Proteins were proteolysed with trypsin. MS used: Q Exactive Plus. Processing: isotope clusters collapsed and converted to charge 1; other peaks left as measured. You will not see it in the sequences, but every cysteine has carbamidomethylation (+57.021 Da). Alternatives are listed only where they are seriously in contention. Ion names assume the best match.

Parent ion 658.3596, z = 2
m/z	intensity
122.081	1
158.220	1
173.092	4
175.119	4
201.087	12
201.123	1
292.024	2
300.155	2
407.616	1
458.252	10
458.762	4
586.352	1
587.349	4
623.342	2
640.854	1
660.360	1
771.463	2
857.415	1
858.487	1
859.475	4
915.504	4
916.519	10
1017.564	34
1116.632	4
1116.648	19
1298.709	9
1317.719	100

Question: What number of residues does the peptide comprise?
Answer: Residues: 12.

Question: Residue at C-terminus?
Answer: R, arginine.

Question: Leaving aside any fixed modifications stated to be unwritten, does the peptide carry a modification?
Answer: The answer is no.

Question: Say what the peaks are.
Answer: y1 (175.119) | y3 (458.252) | y4 (586.352) | y6 (771.463) | y7 (858.487) | b2 (201.087) | b3 (300.155) | a2 (173.092)

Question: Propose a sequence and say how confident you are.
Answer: AEVTGSGKKPWR, probability 99%

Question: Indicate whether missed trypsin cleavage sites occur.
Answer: 1 in total, after K8.

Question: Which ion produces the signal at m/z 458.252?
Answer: m/z 458.252, ion y3, the last 3 residues (PWR), charge 1+.

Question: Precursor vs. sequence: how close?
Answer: The expected m/z is 658.3595, making the error +0.2 ppm.

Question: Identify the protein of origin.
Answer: Large ribosomal subunit protein uL4 (rplD, P60725), residues 50 to 61.